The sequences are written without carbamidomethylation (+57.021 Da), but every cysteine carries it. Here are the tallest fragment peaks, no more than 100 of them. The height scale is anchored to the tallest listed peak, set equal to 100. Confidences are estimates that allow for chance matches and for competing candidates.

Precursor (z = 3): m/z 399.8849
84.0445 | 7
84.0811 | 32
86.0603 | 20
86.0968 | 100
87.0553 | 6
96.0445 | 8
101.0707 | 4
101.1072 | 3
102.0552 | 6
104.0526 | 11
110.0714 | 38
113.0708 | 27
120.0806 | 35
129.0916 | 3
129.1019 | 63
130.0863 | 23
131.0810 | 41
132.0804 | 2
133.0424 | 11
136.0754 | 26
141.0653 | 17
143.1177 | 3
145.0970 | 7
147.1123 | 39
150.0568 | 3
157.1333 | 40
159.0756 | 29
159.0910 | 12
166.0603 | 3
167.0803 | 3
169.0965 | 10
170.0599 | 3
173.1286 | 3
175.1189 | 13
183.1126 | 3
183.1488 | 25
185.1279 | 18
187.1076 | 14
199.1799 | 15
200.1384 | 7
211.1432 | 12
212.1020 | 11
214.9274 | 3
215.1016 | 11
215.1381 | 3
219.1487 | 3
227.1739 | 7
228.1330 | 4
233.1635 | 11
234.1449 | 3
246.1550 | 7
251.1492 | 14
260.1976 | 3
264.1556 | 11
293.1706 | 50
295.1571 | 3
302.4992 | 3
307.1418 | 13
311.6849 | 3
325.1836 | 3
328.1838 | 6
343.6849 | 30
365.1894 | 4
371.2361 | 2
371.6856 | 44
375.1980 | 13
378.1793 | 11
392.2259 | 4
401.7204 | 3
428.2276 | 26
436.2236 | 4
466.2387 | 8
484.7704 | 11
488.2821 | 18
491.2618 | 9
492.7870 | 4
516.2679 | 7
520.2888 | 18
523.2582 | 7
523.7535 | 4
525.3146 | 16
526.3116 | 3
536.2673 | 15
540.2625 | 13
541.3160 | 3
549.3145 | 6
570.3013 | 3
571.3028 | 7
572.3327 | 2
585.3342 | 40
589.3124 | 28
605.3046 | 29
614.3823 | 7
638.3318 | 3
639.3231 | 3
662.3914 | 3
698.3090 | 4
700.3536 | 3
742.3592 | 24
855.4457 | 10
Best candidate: GTAIIHNLACK (very high)
Theoretical neutral mass: 1196.6336 Da
Mass error: -0.6 ppm
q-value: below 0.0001
Precursor neutral mass: 1196.633 Da
Residues whose order the peaks leave open: G1-T2
Fragment annotation:
- 84.0811: immonium K-17
- 86.0968: immonium L/I
- 87.0553: immonium N
- 101.1072: immonium K
- 110.0714: immonium H
- 129.1019: y1-18
- 130.0863: y1-17
- 131.0810: a2
- 133.0424: immonium C(cam)
- 141.0653: b2-18
- 147.1123: y1
- 159.0756: b2
- 212.1020: b3-18
- 307.1418: y2
- 325.1836: b4-18
- 365.1894: int. IHN
- 371.6856: y6(2+)
- 378.1793: y3
- 428.2276: y7(2+)
- 484.7704: y8(2+)
- 491.2618: y4
- 520.2888: y9(2+)
- 605.3046: y5
- 742.3592: y6
- 855.4457: y7

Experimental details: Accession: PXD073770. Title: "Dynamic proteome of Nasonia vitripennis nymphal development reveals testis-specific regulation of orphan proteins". Species sampled: Nasonia vitripennis. Proteins were cut into peptides with trypsin. Measurements were performed with Q Exactive HF as the instrument.